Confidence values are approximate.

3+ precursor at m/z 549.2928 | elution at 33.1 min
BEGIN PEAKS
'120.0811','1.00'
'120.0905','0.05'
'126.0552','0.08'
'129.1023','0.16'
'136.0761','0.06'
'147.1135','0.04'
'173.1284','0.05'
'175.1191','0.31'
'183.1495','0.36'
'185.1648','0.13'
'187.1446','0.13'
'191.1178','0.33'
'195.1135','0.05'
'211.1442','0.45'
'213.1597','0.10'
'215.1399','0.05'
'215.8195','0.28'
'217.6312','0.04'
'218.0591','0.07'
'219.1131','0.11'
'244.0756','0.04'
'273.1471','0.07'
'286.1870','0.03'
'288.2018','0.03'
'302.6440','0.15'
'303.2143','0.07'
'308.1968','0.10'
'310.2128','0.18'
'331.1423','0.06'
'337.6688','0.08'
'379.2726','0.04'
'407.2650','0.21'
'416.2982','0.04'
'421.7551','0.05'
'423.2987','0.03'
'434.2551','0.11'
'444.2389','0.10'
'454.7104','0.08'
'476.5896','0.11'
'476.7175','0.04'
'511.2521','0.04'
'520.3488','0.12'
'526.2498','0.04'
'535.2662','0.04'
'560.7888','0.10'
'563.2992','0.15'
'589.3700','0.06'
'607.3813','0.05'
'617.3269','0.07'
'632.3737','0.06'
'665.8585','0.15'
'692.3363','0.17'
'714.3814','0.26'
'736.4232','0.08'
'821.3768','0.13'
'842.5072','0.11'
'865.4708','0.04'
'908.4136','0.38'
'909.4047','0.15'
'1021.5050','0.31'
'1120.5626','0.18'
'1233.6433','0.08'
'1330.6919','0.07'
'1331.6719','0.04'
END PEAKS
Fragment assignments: 175.1191 = y1+ | 303.2143 = y2+ | 434.2551 = y3+ | 217.6312 = y3++ | 563.2992 = y4+ | 692.3363 = y5+ | 821.3768 = y6+ | 908.4136 = y7+ | 454.7104 = y7++ | 1021.5050 = y8+ | 511.2521 = y8++ | 1120.5626 = y9+ | 560.7888 = y9++ | 1233.6433 = y10+ | 617.3269 = y10++ | 1330.6919 = y11+ | 665.8585 = y11++ | 444.2389 = y11+++ | 714.3814 = y12++ | 476.5896 = y12+++ | 219.1131 = b2+ | 286.1870 = y2-NH3+ | 273.1471 = y4-H2O++ | 337.6688 = y5-H2O++ | 191.1178 = a2+ | 183.1495 = PL-CO internal | 185.1648 = LV-CO internal | 195.1135 = PP internal | 211.1442 = PL internal | 213.1597 = LV internal | 308.1968 = PPL internal | 310.2128 = PLV internal | 407.2650 = PPLV internal | 423.2987 = PLVI internal | 520.3488 = PPLVI internal | 607.3813 = PPLVIS internal | 120.0811 = immonium F
What it could be:
1. FAPPLVISEEEMKR (almost certain)
Theoretical neutral mass: 1644.8545 Da
Bonds covered: 12 of 13
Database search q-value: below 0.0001
Source protein: Ornithine aminotransferase (EmuJ_001032200, U6I0U1)
Residues: 384-397
Organism: Echinococcus multilocularis
Order not fixed by the main ion series: F1-A2

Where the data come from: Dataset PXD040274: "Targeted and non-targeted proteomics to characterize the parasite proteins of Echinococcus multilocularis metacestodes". In terms of species, the sample is from Echinococcus multilocularis. Recorded for this sample: material: metacestode vesicle tissue; method: nanoLC C18, Q Exactive, data-dependent label-free. The protease here was trypsin. Fragmentation | HCD.